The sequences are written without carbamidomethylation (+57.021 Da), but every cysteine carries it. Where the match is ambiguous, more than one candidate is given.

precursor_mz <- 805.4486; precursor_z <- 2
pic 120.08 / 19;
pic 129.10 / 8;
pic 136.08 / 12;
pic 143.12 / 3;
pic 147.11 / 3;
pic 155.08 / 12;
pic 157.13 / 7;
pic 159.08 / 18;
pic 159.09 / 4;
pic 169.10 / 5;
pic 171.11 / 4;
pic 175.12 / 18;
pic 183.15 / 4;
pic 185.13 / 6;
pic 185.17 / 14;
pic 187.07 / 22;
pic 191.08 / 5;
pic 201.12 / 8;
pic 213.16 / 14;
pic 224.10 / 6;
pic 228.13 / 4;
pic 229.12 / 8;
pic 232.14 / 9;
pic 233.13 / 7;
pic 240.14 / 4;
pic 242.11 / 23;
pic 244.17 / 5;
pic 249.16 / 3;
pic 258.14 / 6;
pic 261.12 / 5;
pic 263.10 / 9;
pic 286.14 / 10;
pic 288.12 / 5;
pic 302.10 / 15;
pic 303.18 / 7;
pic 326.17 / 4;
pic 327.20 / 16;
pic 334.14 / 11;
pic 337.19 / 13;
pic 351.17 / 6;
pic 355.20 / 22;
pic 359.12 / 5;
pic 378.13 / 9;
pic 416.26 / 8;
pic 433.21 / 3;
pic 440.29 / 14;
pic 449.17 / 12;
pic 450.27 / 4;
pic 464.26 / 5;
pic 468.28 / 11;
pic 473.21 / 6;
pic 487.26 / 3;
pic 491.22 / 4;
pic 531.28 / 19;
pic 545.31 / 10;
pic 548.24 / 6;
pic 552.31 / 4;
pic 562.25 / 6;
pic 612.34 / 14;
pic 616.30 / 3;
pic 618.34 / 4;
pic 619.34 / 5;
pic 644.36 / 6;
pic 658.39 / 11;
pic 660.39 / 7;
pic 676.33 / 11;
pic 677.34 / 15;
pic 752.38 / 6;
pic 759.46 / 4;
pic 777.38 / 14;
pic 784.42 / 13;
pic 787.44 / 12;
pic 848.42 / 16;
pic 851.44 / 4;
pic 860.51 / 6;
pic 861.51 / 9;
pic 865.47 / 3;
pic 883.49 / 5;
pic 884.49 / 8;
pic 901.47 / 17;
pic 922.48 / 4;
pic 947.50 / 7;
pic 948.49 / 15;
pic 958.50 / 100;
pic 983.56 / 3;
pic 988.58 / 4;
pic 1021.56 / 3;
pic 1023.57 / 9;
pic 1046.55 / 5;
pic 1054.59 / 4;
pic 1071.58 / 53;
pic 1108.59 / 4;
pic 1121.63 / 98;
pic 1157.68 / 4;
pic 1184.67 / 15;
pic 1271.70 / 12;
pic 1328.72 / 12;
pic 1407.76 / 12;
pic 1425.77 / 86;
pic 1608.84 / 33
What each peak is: y1 +R 175.12; y2 +G 232.14; y3 +A 303.18; y4 +L 416.26; y5 +E 545.31; y6 +I 658.39; y7 +E 787.44; y8 +N 901.47; y9 +G 958.50; y10 +L 1071.58; y11 +L 1184.67; y12 +S 1271.70; y13 +G 1328.72; y14 +P 1425.77; b2 +LA 185.13; y14-18 1407.76; a2 157.13; internal PGS-18 224.10; internal PGS 242.11; internal PGSL 355.20; internal PGSLL 468.28
Assignment: LAPGSLLGNEIELAGR (almost certain)
Modifications: none
Elemental formula: C70H120N20O23
Precursor error: -0.5 ppm
Intensity explained: 38%
Backbone bonds with an ion: 14 of 15
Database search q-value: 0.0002
Species: Streptomyces rimosus
Observed mass: 1608.883 Da

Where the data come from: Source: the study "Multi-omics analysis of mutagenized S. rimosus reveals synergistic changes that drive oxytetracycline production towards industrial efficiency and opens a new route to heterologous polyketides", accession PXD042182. Species of origin: Streptomyces rimosus subsp. rimosus. Recorded for this sample: material: cells. The peptides result from digestion with trypsin. Instrument | Q Exactive HF. Fragment m/z values are singly charged equivalents where a charge could be assigned, and as recorded otherwise.